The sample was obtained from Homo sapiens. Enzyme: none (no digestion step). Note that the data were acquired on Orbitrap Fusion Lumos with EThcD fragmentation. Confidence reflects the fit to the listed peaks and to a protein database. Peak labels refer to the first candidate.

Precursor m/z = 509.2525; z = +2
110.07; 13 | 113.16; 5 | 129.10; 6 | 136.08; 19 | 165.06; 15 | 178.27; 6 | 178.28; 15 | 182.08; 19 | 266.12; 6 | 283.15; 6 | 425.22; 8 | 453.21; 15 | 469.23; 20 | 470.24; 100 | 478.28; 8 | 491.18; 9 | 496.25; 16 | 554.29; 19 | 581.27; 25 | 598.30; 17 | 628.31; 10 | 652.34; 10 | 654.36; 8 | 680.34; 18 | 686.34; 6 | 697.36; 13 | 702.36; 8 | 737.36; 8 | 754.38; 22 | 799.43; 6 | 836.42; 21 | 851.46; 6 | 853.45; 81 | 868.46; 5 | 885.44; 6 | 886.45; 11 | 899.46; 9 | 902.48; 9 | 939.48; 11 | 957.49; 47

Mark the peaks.
182.08 [y_1]; 702.36 [y_6]; 902.48 [y_8]; 686.34 [z_6]; 799.43 [z_7]; 886.45 [z_8]; 453.21 [b_4]; 581.27 [b_5]; 680.34 [b_6]; 737.36 [b_7]; 836.42 [b_8]; 470.24 [c_4]; 598.30 [c_5]; 697.36 [c_6]; 754.38 [c_7]; 853.45 [c_8]; 885.44 [y_8-17]; 425.22 [a_4]; 652.34 [a_6]; 266.12 [int(HQ)]; 478.28 [int(IHQV)]; 110.07 [H immonium]; 136.08 [Y immonium]

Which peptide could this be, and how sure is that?
  DSIHQVGVY (99%)

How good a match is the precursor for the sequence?
The mass error is -2.2 ppm, as the calculated m/z is 509.2536.

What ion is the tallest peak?
The m/z 470.24 peak is c_4, meaning the first 4 residues (DSIH), charge 1+.